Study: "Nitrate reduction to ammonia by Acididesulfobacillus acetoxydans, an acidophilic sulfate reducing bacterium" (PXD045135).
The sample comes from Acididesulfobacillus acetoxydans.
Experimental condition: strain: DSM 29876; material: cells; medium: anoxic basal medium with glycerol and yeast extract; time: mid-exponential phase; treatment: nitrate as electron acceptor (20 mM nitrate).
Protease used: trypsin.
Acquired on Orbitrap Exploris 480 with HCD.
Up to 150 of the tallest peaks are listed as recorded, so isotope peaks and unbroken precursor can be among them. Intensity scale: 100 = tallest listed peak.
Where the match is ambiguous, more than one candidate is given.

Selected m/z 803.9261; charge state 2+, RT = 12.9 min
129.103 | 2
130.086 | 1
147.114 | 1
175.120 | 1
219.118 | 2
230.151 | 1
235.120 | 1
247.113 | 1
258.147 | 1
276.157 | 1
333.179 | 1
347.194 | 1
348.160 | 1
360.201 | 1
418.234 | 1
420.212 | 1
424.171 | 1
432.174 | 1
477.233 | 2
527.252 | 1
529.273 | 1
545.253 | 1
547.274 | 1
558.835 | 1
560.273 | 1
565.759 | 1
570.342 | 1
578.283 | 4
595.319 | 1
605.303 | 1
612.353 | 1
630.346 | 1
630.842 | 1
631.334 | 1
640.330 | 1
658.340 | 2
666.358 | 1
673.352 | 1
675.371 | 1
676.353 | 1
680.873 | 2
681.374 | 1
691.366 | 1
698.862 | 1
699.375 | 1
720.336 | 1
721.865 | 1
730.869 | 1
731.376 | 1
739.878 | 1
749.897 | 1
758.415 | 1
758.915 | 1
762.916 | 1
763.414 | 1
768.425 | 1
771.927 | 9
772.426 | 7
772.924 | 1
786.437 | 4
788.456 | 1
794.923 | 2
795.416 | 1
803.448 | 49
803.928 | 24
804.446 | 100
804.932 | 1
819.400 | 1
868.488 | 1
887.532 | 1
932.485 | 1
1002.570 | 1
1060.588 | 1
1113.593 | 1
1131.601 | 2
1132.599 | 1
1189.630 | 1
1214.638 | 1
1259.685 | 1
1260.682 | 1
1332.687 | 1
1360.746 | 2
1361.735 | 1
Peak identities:
147.114 → y1+ +K
276.157 → y2+ +E
347.194 → y3+ +A
418.234 → y4+ +A
547.274 → y5+ +E
675.371 → y6+ +K
788.456 → y7+ +L
887.532 → y8+ +V
1002.570 → y9+ +D
1131.601 → y10+ +E
1259.685 → y11+ +K
630.346 → y11++
1360.746 → y12+ +T
680.873 → y12++
247.113 → b2+ +M[Oxidation]V
348.160 → b3+ +T
605.303 → b5+ +KE
720.336 → b6+ +D
819.400 → b7+ +V
932.485 → b8+ +L
1060.588 → b9+ +K
1189.630 → b10+ +E
595.319 → b10++
666.358 → b12++ +AA
730.869 → b13++ +E
129.103 → y1-H2O+
130.086 → y1-NH3+
258.147 → y2-H2O+
529.273 → y5-H2O+
658.340 → y6-NH3+
1113.593 → y10-H2O+
868.488 → b8-CH4SO+
721.865 → b13-H2O++
219.118 → a2+
771.927 → parent-CH4SO++
794.923 → parent-H2O++
803.928 → parent++
230.151 → internal-TK
630.842 → y11++ isotope
681.374 → y12++ isotope
731.376 → b13++ isotope
772.426 → parent-CH4SO++ isotope
772.924 → parent-CH4SO++ 2nd isotope
1132.599 → y10+ isotope
1260.682 → y11+ isotope
Best candidate: M[Oxidation]VTKEDVLKEAAEK
Confidence: 99%
Modified residues: oxidation on M1
Chemical formula: C68H119N17O25S
Precursor error: +5.8 ppm
Explained intensity: 31%
Cleavages seen: 12 of 13
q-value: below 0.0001
Protein's organism: Acididesulfobacillus acetoxydans